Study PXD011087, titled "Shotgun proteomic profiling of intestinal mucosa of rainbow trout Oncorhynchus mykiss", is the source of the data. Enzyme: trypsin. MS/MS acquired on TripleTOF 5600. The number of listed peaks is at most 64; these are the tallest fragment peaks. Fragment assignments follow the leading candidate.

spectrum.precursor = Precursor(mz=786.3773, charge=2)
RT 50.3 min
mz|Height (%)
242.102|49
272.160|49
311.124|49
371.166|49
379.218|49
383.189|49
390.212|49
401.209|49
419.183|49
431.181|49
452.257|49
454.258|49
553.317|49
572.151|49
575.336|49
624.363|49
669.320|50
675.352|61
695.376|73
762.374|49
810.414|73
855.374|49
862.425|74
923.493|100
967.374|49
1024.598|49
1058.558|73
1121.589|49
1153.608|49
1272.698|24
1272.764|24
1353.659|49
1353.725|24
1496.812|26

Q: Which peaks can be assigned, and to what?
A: 454.258 [y4]; 553.317 [y5 +V]; 624.363 [y6 +A]; 810.414 [y8 +DA]; 923.493 [y9 +L]; 1153.608 [y11 +ET]; 1353.659 [y13 +AE]

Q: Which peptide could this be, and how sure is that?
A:
1. SMAEETLDAAVAAHR, probability 99%

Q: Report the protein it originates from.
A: Glycerol-3-phosphate dehydrogenase, mitochondrial (A0A8K9V6S9), residues 468 to 482 (other genes whose proteins hold it: 16).

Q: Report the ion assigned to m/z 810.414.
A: The peak at m/z 810.414 belongs to y8, i.e. the last 8 residues (DAAVAAHR), charge 1+.

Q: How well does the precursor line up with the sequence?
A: Since the calculated m/z is 786.3778, the error works out to -0.6 ppm.